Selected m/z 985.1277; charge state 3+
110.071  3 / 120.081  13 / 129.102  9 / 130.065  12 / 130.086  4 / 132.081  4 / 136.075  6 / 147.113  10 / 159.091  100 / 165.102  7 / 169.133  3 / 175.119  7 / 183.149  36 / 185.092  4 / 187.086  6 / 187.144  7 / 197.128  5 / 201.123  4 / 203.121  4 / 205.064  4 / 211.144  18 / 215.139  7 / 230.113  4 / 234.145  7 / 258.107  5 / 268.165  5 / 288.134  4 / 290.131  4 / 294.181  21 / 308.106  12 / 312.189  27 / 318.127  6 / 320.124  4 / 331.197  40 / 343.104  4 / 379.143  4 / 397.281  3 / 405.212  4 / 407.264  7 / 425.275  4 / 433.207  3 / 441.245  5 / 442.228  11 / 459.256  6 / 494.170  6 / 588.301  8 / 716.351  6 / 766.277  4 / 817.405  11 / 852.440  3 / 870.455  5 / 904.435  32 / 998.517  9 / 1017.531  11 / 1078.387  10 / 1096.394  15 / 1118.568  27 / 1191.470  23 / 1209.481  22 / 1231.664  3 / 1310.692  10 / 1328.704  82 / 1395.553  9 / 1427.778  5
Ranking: {"FC[+57.0215]ADGSQGGDTLWMVPITISTQEQPSK": "very high"}
Modified residues: carbamidomethylation on C2
Calculated mass: 2952.3634 Da
Intensity explained: 84%
Cleavages seen: 18 of 26
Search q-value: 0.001
Observed mass: 2952.361 Da
Residues whose order the peaks leave open: F1-C2, G5-Q7, G8-T11, P16-I17, T18-I19
Ion assignments:
159.091  imm(W)
1328.704  y12
331.197  y3
183.149  internal PI-CO
904.435  y8
1118.568  y10
312.189  internal PIT
1191.470  b12-H2O
1209.481  b12
294.181  internal PIT-H2O
211.144  internal PI
1096.394  b11
120.081  imm(F)
308.106  b2
817.405  y7
442.228  y4-NH3
1078.387  b11-H2O
1310.692  y12-H2O
147.113  y1
1395.553  b13
129.102  y1-H2O
588.301  y5
215.139  internal TL
187.144  internal TL-CO
234.145  y2
318.127  internal WM
459.256  y4
716.351  y6
494.170  b4
197.128  internal VP
1427.778  y13
441.245  y4-H2O
258.107  internal QE
290.131  internal WM-CO
425.275  internal PITI
766.277  b7
201.123  internal IS
130.086  y1-NH3
230.113  internal TQ
185.092  internal PS
379.143  b3
169.133  internal VP-CO

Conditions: Species listed for the study: Spodoptera frugiperda and Trichoplusia ni. Conditions of this sample: strain: Sf21; material: cells; extract: tryptic peptides, high pH reversed-phase prefractionated; method: MaxQuant Andromeda peak list, HCD FTMS. Enzyme: trypsin. Fragment m/z values are singly charged equivalents where a charge could be assigned, and as recorded otherwise.